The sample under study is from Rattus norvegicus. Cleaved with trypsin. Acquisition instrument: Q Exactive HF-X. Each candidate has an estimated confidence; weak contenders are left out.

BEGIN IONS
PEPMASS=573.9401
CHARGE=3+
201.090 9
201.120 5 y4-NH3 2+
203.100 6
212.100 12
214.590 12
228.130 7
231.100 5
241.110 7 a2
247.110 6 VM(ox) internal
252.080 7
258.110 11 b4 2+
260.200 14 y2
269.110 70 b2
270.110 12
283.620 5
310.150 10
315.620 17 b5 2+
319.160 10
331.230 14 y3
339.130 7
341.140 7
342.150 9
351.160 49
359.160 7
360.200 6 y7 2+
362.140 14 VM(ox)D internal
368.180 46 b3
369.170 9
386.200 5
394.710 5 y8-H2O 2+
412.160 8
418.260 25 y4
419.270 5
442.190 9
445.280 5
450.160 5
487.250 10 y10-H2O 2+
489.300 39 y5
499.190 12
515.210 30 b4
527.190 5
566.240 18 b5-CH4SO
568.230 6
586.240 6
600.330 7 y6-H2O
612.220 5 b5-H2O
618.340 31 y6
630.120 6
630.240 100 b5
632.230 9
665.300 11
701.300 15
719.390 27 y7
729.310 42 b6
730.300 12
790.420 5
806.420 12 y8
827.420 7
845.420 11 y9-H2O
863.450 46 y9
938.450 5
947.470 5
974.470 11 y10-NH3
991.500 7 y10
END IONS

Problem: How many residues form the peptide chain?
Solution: 16 amino acid residues.

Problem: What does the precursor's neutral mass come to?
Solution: The m/z less the proton mass (1.00728), all multiplied by 3, is 1718.798 Da.

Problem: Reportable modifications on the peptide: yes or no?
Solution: Yes, the following: oxidation on M4.

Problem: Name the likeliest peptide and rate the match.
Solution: MHVM(ox)DVQGSTEASAIK (confidence 0.99)

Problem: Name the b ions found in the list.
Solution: b2, b3, b4, b5 and b6.